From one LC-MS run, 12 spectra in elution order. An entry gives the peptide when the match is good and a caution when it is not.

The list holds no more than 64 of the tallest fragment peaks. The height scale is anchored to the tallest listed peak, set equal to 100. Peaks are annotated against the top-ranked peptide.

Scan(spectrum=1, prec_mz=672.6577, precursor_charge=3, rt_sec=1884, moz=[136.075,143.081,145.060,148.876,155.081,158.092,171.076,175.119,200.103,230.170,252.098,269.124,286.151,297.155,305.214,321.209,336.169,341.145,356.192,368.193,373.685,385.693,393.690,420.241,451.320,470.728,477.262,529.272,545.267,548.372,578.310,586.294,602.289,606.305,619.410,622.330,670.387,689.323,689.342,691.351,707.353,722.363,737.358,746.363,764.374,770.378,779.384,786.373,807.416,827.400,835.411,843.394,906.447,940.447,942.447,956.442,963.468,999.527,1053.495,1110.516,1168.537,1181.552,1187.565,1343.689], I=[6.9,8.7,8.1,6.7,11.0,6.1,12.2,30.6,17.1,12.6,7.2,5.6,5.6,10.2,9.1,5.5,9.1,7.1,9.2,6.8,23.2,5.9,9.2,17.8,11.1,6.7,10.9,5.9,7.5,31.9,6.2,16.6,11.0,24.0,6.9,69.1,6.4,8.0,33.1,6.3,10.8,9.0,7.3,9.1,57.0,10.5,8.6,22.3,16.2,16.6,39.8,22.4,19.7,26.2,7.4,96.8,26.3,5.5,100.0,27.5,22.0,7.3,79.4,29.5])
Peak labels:
y1 175.119
y5 545.267
y6 602.289
y7 689.323
y8 786.373
y8++ 393.690
y9 843.394
y10 956.442
y11 1053.495
y12 1110.516
y13 1181.552
b1 420.241
b2 477.262
b3 606.305
b4 707.353
b5 764.374
b6 835.411
b7 906.447
b8 963.468
y1-NH3 158.092
y2-H2O 286.151
b4-H2O 689.342
b5-H2O 746.363
a3 578.310
a6 807.416
AA internal 143.081
SG internal 145.060
GP internal 155.081
P[+15.9949]G internal 171.076
GAA internal 200.103
AAGP internal 297.155
intact tag 305.214
Interpretation: [+304.2071]-DGETGAAGPP[+15.9949]GPSGP[+15.9949]AGER
P(correct): 0.45
Not ruled out: [+304.2071]-DGETGAAGP[+15.9949]P[+15.9949]GPSGPAGER 0.10; [+304.2071]-DGETGAAGP[+15.9949]PGPSGP[+15.9949]AGER 0.10; [+304.2071]-DGETGAAGPP[+15.9949]GP[+15.9949]SGPAGER 0.05
Localization is not certain.

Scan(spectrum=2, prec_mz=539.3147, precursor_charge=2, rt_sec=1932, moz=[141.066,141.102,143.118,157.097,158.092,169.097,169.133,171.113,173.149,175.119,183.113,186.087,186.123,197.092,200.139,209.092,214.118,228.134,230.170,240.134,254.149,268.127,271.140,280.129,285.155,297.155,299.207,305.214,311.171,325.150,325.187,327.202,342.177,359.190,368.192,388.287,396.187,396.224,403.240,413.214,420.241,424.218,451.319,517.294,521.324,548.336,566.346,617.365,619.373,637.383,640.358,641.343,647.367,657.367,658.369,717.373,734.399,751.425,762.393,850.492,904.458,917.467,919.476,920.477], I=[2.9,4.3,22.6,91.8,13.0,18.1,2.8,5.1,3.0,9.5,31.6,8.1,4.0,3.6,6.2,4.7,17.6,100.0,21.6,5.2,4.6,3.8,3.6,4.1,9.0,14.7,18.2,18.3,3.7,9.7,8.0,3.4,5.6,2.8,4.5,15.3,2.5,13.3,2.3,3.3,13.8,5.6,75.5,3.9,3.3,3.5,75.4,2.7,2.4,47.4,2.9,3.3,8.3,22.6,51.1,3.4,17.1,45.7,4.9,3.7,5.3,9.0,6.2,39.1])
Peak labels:
y1 451.319
y2 566.346
y3 637.383
y4 751.425
y5 850.492
b2 157.097
b3 228.134
b4 327.202
y2-H2O 548.336
y3-H2O 619.373
y4-NH3 734.399
b5-NH3 424.218
a3 200.139
a4 299.207
AV-CO internal 143.118
NA-CO internal 158.092
AV internal 171.113
NA internal 186.087
VN-CO internal 186.123
VN internal 214.118
AVN internal 285.155
GAVN internal 342.177
intact tag 305.214
Interpretation: VGAVNADK[+304.2071]
P(correct): 0.99

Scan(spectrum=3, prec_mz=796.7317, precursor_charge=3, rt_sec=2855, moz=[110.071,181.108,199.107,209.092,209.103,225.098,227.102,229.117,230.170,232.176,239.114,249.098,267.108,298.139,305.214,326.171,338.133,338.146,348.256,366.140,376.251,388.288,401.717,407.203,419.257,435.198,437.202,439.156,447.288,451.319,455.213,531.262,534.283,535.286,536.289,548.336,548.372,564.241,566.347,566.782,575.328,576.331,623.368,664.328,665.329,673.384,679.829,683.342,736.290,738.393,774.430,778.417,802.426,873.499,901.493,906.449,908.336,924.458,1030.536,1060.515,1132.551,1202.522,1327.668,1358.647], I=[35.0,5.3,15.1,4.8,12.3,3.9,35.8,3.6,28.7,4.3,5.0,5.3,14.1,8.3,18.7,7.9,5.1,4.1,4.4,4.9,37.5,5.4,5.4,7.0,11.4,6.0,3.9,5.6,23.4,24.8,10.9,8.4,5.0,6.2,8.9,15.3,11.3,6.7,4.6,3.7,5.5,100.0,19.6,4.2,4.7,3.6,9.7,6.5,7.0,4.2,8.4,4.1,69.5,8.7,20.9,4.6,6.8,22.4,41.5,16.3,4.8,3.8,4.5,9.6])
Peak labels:
y1 451.319
y2 566.347
y3 623.368
y4 738.393
y6 924.458
y7++ 531.262
y8 1132.551
y8++ 566.782
y10 1358.647
y10++ 679.829
b1 376.251
b2 447.288
b3 576.331
b4 673.384
b5 802.426
b6 901.493
b7 1030.536
b10 1327.668
y6-H2O 906.449
a1 348.256
a3 548.336
a5 774.430
a6 873.499
AH-CO internal 181.108
EP-CO internal 199.107
EP-H2O internal 209.092
AH internal 209.103
EP internal 227.102
EV internal 229.117
HE-CO internal 239.114
HE-H2O internal 249.098
HE internal 267.108
AEP internal 298.139
PEV internal 326.171
EAH internal 338.146
PEAH internal 435.198
HEGD internal 439.156
EPEV internal 455.213
PEAHE internal 564.241
imm(H) 110.071
intact tag 305.214
Interpretation: [+304.2071]-AAEPEVEPEAHEGDGDK[+304.2071]
P(correct): 0.99

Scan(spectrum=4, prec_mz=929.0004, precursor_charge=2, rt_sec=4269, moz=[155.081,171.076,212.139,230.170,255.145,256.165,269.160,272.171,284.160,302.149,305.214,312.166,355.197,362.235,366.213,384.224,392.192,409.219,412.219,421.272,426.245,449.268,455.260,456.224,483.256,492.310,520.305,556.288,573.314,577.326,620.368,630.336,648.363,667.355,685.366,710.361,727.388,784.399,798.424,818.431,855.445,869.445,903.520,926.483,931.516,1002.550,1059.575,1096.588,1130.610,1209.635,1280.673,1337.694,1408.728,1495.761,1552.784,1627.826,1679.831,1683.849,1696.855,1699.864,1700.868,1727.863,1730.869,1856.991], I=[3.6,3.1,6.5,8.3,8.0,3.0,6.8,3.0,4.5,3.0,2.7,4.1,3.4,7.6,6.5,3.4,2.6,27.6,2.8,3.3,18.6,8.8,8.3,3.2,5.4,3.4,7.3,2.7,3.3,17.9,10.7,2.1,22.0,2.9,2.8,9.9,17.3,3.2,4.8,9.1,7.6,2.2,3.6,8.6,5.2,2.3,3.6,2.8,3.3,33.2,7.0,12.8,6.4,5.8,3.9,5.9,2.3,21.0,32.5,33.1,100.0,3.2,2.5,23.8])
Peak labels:
y2 272.171
y4 426.245
y5 573.314
y6 630.336
y7 727.388
y8 798.424
y9 855.445
y10 926.483
y12 1096.588
y13 1209.635
y14 1280.673
y15 1337.694
y16 1408.728
y17 1495.761
b1 362.235
b2 449.268
b3 520.305
b4 577.326
b5 648.363
b7 818.431
b8 931.516
b9 1002.550
b10 1059.575
b11 1130.610
y2-NH3 255.145
y3-NH3 312.166
y4-NH3 409.219
y5-NH3 556.288
y7-NH3 710.361
a2 421.272
a3 492.310
a5 620.368
a8 903.520
precursor 1856.991
PG internal 155.081
P[+15.9949]G internal 171.076
P[+15.9949]GI internal 284.160
PGF internal 302.149
AP[+15.9949]GI internal 355.197
P[+15.9949]GIAG internal 412.219
PGFPG internal 456.224
P[+15.9949]GIAGA internal 483.256
intact tag 305.214
Interpretation: [+304.2071]-GSAGAP[+15.9949]GIAGAPGFPGPR
P(correct): 0.90

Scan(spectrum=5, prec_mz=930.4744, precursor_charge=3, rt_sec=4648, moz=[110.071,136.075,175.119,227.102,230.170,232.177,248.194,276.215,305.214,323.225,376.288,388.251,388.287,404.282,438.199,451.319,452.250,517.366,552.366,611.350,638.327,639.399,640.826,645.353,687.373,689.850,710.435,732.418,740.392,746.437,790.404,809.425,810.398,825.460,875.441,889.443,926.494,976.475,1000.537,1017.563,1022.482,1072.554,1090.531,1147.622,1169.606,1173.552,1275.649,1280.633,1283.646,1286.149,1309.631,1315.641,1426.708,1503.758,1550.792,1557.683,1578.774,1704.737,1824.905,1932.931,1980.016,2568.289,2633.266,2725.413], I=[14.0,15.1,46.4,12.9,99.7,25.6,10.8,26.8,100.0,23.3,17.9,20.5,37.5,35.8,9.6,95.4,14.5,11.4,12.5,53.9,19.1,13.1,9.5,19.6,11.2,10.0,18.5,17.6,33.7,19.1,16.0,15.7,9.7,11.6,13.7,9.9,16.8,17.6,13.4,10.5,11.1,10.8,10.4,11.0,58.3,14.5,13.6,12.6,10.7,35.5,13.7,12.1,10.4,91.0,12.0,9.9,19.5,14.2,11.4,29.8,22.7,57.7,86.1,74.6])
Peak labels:
y1 451.319
y2 611.350
y3 740.392
y5 926.494
y7 1173.552
y14++ 1022.482
b1 404.282
b2 517.366
b4 746.437
b6 1017.563
b8 1275.649
b8++ 638.327
b10 1503.758
b6-NH3 1000.537
b14-H2O 1932.931
a1 376.288
intact tag 305.214
Interpretation: [+304.2071]-VLNDRDEEVELC[+57.0215]SSVEC[+57.0215]K[+304.2071]
P(correct): 0.90

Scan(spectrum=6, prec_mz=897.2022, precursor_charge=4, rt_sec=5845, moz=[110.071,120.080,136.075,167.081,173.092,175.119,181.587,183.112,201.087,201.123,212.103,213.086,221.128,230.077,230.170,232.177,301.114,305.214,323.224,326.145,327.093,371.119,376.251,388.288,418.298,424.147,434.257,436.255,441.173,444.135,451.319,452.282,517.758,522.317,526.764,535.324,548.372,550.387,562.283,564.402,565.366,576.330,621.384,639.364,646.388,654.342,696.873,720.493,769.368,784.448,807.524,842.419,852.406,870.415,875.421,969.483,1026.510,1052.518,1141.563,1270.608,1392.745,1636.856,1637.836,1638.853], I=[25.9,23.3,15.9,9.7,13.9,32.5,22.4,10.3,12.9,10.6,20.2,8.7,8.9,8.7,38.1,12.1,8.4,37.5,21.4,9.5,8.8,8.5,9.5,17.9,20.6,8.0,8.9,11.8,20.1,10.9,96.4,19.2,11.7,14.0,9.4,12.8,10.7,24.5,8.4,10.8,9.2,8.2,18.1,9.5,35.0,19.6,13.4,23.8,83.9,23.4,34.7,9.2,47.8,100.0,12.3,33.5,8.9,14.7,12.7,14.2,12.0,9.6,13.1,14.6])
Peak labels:
y1 451.319
y2 550.387
y4 720.493
y5 807.524
y9++ 639.364
y10 1392.745
y10++ 696.873
b1 452.282
b3 654.342
b4 769.368
b5 870.415
b6 969.483
b8 1141.563
b9 1270.608
b5-H2O 852.406
b7-H2O 1052.518
a5 842.419
TA internal 173.092
TV-H2O internal 183.112
AE internal 201.087
TV internal 201.123
PN internal 212.103
ND internal 230.077
NDA internal 301.114
PNN internal 326.145
PNND internal 441.173
imm(H) 110.071
imm(F) 120.080
intact tag 305.214
Interpretation: [+304.2071]-FSDDTVTAEPNNDAEALVN[+0.9840]GFEHSGLVK[+304.2071]
P(correct): 0.90

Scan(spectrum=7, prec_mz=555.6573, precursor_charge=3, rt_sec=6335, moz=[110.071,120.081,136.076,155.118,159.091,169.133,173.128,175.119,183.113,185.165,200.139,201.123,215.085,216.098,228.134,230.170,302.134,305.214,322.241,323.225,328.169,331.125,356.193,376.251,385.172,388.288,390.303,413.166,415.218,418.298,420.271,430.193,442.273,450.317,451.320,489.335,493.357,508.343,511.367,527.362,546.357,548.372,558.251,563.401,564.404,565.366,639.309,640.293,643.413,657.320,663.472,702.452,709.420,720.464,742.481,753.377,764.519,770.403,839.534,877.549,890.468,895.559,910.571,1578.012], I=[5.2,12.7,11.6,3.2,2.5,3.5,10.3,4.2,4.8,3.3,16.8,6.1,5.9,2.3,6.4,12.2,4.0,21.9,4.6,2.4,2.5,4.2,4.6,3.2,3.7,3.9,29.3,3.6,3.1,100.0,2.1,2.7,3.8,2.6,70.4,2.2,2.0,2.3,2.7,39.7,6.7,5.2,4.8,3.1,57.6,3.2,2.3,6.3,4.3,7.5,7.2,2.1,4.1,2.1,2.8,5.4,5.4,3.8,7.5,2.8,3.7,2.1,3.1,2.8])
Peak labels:
y1 451.320
y2 564.404
y3 663.472
y4 764.519
y5 895.559
b2 228.134
b3 356.193
b5 558.251
b6 657.320
b7 770.403
y5-H2O 877.549
b6-H2O 639.309
b6-NH3 640.293
b7-NH3 753.377
a2 200.139
SDV internal 302.134
QSD internal 331.125
SDVL internal 415.218
QSDV internal 430.193
intact tag 305.214
Interpretation: NLQSDVLMTVIK[+304.2071]
P(correct): 0.99

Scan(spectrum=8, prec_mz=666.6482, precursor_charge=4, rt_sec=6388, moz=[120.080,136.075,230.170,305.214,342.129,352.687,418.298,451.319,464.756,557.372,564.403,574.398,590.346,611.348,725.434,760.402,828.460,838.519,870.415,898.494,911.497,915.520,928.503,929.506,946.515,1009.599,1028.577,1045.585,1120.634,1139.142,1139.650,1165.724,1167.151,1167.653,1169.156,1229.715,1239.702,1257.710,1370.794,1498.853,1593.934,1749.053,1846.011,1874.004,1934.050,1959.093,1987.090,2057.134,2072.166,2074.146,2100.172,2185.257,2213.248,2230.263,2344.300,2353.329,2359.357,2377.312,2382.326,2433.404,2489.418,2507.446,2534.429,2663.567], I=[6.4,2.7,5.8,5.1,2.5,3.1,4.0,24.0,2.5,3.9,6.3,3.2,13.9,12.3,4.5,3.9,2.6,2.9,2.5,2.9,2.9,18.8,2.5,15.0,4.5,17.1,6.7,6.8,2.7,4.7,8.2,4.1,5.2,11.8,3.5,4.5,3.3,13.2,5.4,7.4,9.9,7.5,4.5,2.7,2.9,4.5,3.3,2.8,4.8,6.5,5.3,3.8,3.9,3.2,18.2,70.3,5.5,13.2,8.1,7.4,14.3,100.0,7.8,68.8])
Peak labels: none made
Interpretation: not identified

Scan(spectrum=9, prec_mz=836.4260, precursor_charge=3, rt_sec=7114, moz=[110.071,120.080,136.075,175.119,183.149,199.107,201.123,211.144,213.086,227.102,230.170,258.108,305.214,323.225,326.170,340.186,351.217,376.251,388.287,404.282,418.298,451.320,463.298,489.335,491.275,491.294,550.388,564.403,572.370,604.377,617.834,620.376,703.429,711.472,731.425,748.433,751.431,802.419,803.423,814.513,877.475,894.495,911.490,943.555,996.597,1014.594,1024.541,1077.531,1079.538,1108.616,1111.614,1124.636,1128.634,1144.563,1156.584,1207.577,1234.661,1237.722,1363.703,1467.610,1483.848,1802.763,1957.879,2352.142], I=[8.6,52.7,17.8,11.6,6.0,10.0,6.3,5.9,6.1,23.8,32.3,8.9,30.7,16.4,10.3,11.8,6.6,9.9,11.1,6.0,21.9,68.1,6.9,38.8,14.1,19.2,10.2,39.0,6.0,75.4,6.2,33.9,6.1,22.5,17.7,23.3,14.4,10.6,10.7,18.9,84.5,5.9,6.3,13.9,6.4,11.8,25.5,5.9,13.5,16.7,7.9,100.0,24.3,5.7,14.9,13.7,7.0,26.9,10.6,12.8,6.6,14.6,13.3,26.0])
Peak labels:
y1 451.320
y2 550.388
y8 1234.661
y8++ 617.834
y9 1363.703
b1 376.251
b2 491.275
b4 751.431
b7 1144.563
b14 1957.879
imm(F) 120.080
imm(Y) 136.075
intact tag 305.214
Interpretation: [+304.2071]-ADIFMFDEPSSYLDVK[+304.2071], carrying a sodium ion in place of a proton (+21.982 Da) at an undetermined site
P(correct): 0.40

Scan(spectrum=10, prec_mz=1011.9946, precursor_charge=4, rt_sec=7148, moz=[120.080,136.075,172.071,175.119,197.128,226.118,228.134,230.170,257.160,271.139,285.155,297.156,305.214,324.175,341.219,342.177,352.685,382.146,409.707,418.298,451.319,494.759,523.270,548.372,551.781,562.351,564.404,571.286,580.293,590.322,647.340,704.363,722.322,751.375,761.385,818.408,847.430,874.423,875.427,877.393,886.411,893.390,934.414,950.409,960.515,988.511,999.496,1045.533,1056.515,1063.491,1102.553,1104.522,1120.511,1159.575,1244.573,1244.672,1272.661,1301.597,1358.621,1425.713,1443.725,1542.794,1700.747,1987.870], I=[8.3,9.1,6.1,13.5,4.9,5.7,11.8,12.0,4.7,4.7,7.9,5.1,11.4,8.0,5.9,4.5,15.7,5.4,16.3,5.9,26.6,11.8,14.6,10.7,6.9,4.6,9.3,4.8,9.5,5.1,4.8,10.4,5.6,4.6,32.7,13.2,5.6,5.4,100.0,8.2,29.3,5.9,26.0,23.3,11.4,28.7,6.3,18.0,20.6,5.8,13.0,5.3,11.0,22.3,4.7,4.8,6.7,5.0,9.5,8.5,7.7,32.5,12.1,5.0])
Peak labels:
y1 175.119
y4 590.322
y5 704.363
y5++ 352.685
b1 418.298
y2-NH3 257.160
imm(F) 120.080
intact tag 305.214
Interpretation: [+304.2071]-IPALTENDPETWIVC[+57.0215]NFSVDHDSAPLN[+0.9840]NRC[+57.0215]VR
P(correct): 0.25
Not ruled out: [+304.2071]-IPALTEN[+0.9840]DPETWIVC[+57.0215]NFSVDHDSAPLNNRC[+57.0215]VR 0.15; [+304.2071]-IPALTENDPETWIVC[+57.0215]N[+0.9840]FSVDHDSAPLNNRC[+57.0215]VR 0.10; [+304.2071]-IPALTENDPETWIVC[+57.0215]NFSVDHDSAPLNNRC[+57.0215]VR picked at isotope +1 0.05
Deamidation and a 13C precursor both add about 1 Da.

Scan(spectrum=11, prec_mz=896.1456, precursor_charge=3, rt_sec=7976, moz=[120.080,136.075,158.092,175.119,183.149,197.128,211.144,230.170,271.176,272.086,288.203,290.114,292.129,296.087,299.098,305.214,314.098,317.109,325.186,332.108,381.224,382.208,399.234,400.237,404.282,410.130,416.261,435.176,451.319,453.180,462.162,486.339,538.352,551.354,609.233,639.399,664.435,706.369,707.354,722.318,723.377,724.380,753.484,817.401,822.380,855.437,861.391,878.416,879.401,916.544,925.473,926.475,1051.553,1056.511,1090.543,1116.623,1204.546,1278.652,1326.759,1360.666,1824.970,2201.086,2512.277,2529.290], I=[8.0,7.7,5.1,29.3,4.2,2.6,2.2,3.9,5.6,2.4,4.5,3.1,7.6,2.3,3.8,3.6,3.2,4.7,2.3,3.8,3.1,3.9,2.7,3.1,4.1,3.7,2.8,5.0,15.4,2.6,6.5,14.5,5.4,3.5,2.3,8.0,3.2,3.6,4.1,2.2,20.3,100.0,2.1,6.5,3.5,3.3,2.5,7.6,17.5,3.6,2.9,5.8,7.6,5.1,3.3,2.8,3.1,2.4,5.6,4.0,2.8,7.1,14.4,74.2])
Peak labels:
y1 175.119
y4 486.339
y8 916.544
y10 1116.623
y12 1326.759
y16 1824.970
b9 1360.666
b17 2201.086
y1-NH3 158.092
imm(F) 120.080
intact tag 305.214
Interpretation: [+304.2071]-SVNQESFIEPLAETITDVLVR with a sodium ion in place of a proton (+21.982 Da) (unlocalised)
P(correct): 0.35

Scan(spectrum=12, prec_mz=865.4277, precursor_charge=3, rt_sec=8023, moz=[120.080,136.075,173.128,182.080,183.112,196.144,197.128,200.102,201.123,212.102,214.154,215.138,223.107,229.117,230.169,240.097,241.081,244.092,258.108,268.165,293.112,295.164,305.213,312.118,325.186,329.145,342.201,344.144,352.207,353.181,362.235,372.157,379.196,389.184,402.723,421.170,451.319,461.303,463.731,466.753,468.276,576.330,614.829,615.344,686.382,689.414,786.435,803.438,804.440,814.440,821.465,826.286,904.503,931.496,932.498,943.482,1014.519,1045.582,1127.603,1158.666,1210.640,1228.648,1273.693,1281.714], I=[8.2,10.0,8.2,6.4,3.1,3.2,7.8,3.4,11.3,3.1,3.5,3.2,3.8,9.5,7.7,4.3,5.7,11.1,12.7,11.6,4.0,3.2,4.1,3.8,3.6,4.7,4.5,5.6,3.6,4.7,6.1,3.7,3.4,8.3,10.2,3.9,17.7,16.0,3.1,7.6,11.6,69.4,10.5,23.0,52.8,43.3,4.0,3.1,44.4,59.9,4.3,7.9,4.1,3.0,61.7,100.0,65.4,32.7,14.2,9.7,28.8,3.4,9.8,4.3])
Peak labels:
y1 182.080
y2 295.164
b1 362.235
b2 461.303
b3 576.330
b4 689.414
b5 804.440
b6 932.498
b7 1045.582
b8 1158.666
b9 1273.693
b5-H2O 786.435
a6 904.503
LLD internal 342.201
DLD internal 344.144
YEQ internal 421.170
imm(Y) 136.075
intact tag 305.213
Interpretation: [+304.2071]-GVDLDQLLDM[+15.9949]SYEQLMQLY
P(correct): 0.50
Not ruled out: [+304.2071]-GVDLDQLLDMSYEQLM[+15.9949]QLY 0.50
Localization is not certain.

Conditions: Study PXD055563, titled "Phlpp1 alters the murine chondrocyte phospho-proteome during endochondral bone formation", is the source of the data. Organism of origin: Mus musculus. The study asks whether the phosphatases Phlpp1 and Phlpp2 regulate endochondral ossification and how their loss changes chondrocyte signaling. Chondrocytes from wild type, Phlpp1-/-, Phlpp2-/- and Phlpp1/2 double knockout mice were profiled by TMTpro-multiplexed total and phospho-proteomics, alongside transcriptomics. Conditions of this sample: material: chondrocytes; extract: total protein (unenriched); fraction: 04. Digestion protease: trypsin. Recorded on Orbitrap Fusion Lumos.